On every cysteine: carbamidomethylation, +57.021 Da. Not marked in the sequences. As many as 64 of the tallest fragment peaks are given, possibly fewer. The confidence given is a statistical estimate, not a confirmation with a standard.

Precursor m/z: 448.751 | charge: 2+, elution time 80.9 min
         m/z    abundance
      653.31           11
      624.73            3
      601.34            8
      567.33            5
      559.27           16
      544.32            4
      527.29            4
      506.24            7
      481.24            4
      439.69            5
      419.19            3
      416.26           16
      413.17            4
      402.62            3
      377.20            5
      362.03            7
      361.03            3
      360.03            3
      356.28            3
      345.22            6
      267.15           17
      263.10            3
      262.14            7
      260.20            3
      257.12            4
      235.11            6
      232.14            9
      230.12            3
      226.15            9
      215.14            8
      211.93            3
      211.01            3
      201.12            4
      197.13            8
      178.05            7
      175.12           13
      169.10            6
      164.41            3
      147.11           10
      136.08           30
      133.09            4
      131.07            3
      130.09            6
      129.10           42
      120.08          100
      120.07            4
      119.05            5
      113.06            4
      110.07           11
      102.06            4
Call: (pyro)-QLAGQALGR
Confidence in the match: firm, 99%
Could also be: none close
PTMs: cyclisation to pyroglutamate on the N-terminus | Intensity explained: 16% | Cleavages seen: 6 of 8 | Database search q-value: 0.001 | Measured neutral mass: 895.487 Da
Identified fragments: 416.26: y4, 175.12: y1, 232.14: y2, 601.34: y6, 197.13: a2, 345.22: y3, 544.32: y5, 527.29: y5-NH3, 481.24: b5

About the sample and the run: Sampled organism(s): Sus scrofa domesticus. Digestion of the proteins employed trypsin. Run on Q Exactive HF, fragmented with HCD.